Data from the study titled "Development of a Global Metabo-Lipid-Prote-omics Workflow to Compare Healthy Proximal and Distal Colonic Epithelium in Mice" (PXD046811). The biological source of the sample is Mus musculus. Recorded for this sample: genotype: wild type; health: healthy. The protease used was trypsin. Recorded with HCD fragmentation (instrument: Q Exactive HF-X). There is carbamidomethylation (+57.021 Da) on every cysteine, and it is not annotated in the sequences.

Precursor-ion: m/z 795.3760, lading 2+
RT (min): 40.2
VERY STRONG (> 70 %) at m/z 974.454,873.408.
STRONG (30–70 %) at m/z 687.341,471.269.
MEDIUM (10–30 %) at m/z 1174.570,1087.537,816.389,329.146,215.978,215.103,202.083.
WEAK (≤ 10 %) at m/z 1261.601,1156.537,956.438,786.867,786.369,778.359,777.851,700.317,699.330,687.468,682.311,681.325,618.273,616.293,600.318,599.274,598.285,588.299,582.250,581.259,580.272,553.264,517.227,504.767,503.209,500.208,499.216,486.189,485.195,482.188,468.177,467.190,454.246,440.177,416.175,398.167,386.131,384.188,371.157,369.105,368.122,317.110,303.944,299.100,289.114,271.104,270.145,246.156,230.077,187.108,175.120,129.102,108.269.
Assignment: VDNSSLTGESEPQAR (99%)
Theoretical neutral mass: 1588.7329 Da | Precursor error: +2.9 ppm | Share of listed intensity explained: 77% | Backbone bonds with an ion: 11 of 14 | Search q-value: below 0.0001 | Precursor neutral mass: 1588.737 Da | Order taken from the database: V1-D2, S10-E11, P12-Q13
Assignments: 175.120 -> y1, 187.108 -> a2, 202.083 -> internal NS, 215.103 -> b2, 230.077 -> internal DN, 246.156 -> y2, 271.104 -> internal NSS-H2O, 289.114 -> internal NSS, 299.100 -> internal DNS-H2O, 317.110 -> internal DNS, 329.146 -> b3, 398.167 -> b4-H2O, 416.175 -> b4, 471.269 -> y4, 485.195 -> b5-H2O, 503.209 -> b5, 588.299 -> a6, 598.285 -> b6-H2O, 599.274 -> b6-NH3, 616.293 -> b6, 687.341 -> y6, 699.330 -> b7-H2O, 700.317 -> b7-NH3, 786.369 -> precursor-H2O²⁺, 786.867 -> precursor-NH3²⁺, 816.389 -> y7, 873.408 -> y8, 956.438 -> y9-H2O, 974.454 -> y9, 1087.537 -> y10, 1174.570 -> y11, 1261.601 -> y12